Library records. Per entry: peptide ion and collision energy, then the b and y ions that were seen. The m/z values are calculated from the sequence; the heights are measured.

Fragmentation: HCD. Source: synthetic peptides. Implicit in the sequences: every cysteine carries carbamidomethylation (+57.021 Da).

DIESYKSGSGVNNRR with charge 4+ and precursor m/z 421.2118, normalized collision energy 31
175.119;10 [y1+]
229.118;7 [b2+]
358.202;3 [y6++]
358.864;8 [y10+++]
401.718;4 [y7++]
413.218;8 [y11+++]
430.228;21 [y8++]
442.229;19 [y12+++]
473.744;100 [y9++]
485.243;26 [y13+++]
522.938;1 [y14+++]
537.792;43 [y10++]
619.323;14 [y11++]
662.839;6 [y12++]

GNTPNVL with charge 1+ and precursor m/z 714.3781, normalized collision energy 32
172.072;9 [b2+]
231.170;4 [y2+]
273.119;10 [b3+]
345.213;4 [y3+]
442.266;100 [y4+]
484.215;4 [b5+]
543.314;16 [y5+]
583.283;19 [b6+]

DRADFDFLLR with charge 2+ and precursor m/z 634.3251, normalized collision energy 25
175.119;12 [y1+]
272.135;4 [b2+]
288.203;2 [y2+]
343.172;2 [b3+]
458.199;17 [b4+]
490.727;1 [b8++]
548.355;42 [y4+]
576.812;100 [y9++]
605.268;2 [b5+]
663.382;2 [y5+]
720.295;35 [b6+]
810.451;16 [y6+]
867.363;3 [b7+]
925.478;3 [y7+]
980.447;5 [b8+]
996.515;7 [y8+]
1093.531;8 [b9+]

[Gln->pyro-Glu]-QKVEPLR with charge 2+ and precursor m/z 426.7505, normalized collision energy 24
175.119;8 [y1+]
240.134;45 [b2+]
288.203;2 [y2+]
307.187;2 [y5++]
339.203;30 [b3+]
385.256;100 [y3+]
468.245;34 [b4+]
514.298;52 [y4+]
565.298;1 [b5+]
613.367;53 [y5+]
678.382;3 [b6+]

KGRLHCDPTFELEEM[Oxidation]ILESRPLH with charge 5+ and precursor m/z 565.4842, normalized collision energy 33
156.077;100 [y1+]
269.161;5 [y2+]
289.813;2 [b7+++]
296.688;2 [b5++]
305.177;10 [y5++]
342.225;1 [b3+]
355.847;2 [b9+++]
366.214;14 [y3+]
369.698;9 [y6++]
376.703;3 [b6++]
426.240;22 [y7++]
434.216;46 [b7++]
447.884;2 [b11+++]
455.309;1 [b4+]
482.782;10 [y8++]
494.926;1 [y12+++]
522.315;8 [y4+]
533.267;58 [b9++]
556.300;14 [y9++]
606.801;47 [b10++]
609.347;28 [y5+]
620.821;12 [y10++]
671.322;75 [b11++]
685.343;10 [y11++]
727.864;16 [b12++]
738.389;34 [y6+]
741.885;5 [y12++]
792.385;6 [b13++]
851.473;28 [y7+]
856.907;2 [b14++]
867.425;16 [b7+]
964.557;10 [y8+]

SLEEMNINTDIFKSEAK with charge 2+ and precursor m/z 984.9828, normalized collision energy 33
147.113;16 [y1+]
201.123;86 [b2+]
218.150;40 [y2+]
330.166;60 [b3+]
347.193;8 [y3+]
434.225;65 [y4+]
459.209;68 [b4+]
562.320;43 [y5+]
576.798;2 [y10++]
590.249;17 [b5+]
633.340;5 [y11++]
690.362;6 [y12++]
704.292;16 [b6+]
709.388;59 [y6+]
755.882;13 [y13++]
811.890;6 [b14++]
817.376;22 [b7+]
820.403;8 [y14++]
822.472;35 [y7+]
876.411;7 [b15++]
884.925;10 [y15++]
937.499;26 [y8+]
941.467;2 [y16++]
1032.467;2 [b9+]
1038.547;31 [y9+]
1152.589;100 [y10+]
1265.674;36 [y11+]
1379.717;39 [y12+]
1510.757;17 [y13+]
1622.773;4 [b14+]
1639.800;4 [y14+]
1751.816;2 [b15+]

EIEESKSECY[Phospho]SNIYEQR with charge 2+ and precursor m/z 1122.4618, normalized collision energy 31
175.119;13 [y1+]
243.134;13 [b2+]
303.178;57 [y2+]
372.177;19 [b3+]
432.220;44 [y3+]
501.219;11 [b4+]
588.251;6 [b5+]
595.283;83 [y4+]
708.367;11 [y5+]
803.378;10 [b7+]
822.410;22 [y6+]
828.840;31 [y12++]
872.356;63 [y13++]
909.442;28 [y7+]
932.421;8 [b8+]
936.877;11 [y14++]
1001.398;38 [y15++]
1057.940;11 [y16++]
1152.472;10 [y8+]
1312.503;38 [y9+]
1441.545;9 [y10+]
1528.577;100 [y11+]
1656.672;9 [y12+]

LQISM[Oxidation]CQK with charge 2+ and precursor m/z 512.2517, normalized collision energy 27
147.113;11 [y1+]
242.150;72 [b2+]
335.138;2 [y5++]
355.234;6 [b3+]
435.202;6 [y3+]
455.710;6 [y7++]
582.237;6 [y4+]
669.269;45 [y5+]
782.354;100 [y6+]
910.412;7 [y7+]